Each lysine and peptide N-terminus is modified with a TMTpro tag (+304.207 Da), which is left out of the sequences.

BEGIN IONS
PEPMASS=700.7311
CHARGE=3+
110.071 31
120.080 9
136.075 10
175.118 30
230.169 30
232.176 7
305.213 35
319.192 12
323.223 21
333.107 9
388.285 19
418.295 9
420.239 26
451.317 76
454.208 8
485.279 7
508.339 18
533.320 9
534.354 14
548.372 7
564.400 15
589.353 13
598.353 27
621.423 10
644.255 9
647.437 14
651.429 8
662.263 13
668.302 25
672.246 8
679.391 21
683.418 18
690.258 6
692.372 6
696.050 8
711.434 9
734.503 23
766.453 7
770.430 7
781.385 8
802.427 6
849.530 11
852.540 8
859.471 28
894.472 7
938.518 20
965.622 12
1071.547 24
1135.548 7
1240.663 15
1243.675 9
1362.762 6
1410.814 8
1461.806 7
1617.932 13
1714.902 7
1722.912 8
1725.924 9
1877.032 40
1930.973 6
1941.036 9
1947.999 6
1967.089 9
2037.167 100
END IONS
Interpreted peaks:
120.080 → immonium F
175.118 → y1
305.213 → intact tag
420.239 → b1
485.279 → y5-CH4SO
533.320 → b2
589.353 → b5++
679.391 → parent-CH4SO+++
859.471 → y8-CH4SO
965.622 → b3
1071.547 → y10-CH4SO
1135.548 → y10
Best hit: DIKPDNFLM(ox)GIGR - 90%
Modified residues: oxidation on M9
Elemental formula: C81[13C]14H156N20[15N]4O26S
Calculated monoisotopic mass: 2099.1694 Da
Mass error: +1.0 ppm
Bond coverage: 5 of 12
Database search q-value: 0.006
Taxon: Mus musculus
Stretches of unproven order: P4-D5, N6-G12

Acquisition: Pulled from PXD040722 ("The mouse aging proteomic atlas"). This one is from Mus musculus. The sample: strain: C57BL/6J; genotype: wild type; mixed in run: ages 6, 15, 24 and 30 months. The proteins were cleaved with trypsin. Spectra from Orbitrap Fusion Lumos.